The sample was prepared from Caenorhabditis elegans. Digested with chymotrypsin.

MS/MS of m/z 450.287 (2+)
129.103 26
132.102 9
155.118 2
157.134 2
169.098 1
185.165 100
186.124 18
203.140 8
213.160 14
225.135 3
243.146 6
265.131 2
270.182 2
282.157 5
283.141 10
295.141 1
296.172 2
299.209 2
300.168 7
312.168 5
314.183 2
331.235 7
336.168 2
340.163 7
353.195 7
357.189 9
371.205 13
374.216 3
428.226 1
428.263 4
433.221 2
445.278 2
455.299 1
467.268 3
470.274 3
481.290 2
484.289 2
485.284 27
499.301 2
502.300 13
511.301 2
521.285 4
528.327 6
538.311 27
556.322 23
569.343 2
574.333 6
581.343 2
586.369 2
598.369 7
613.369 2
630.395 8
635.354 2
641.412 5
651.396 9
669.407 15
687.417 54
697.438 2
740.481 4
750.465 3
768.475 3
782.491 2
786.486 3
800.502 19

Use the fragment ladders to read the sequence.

The neutral mass is 898.559 Da for the 2+ precursor at m/z 450.287.

The y series is read from the C-terminus and starts from water plus a proton (19.018):
y1 132.102: +113.084 = L/I
y2 203.140: +71.038 = A
y3 331.235: +128.095 = K
y4 445.278: +114.043 = N
y5 502.300: +57.022 = G
y6 630.395: +128.095 = K
y7 687.417: +57.022 = G
y8 800.502: +113.085 = L/I
Last y -> MH+ (whole peptide): 99.06 = V

Starting from a proton (1.007), the b series reads from the N-terminus:
b2 213.160: +212.153 = a gap consistent with L/I + V
b3 270.182: +57.022 = G
b5 455.299: +185.117 = a gap consistent with G + K
b6 569.343: +114.044 = N
b7 697.438: +128.095 = K
b8 768.475: +71.037 = A
Taking water and the last b ion from MH+ leaves 113.08 = L/I

VIGKGNKAL, calculated mass 898.560 Da, is the peptide that was matched. Note that the steps do not separate L from I.

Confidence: 99%
Fragment annotation: y1 (132.102); a2 (185.165); int. GK (186.124); y2 (203.140); b2 (213.160); int. NK (243.146); b3 (270.182); int. IGK (299.209); int. KGN (300.168); int. NKA (314.183); y3 (331.235); int. GKGN (357.189); int. GNKA (371.205); int. KGNK (428.263); y4 (445.278); b5 (455.299); y5 (502.300); b6 (569.343); y6-17 (613.369); y6 (630.395); y7 (687.417); b7 (697.438); a8 (740.481); b8-18 (750.465); b8 (768.475); y8 (800.502)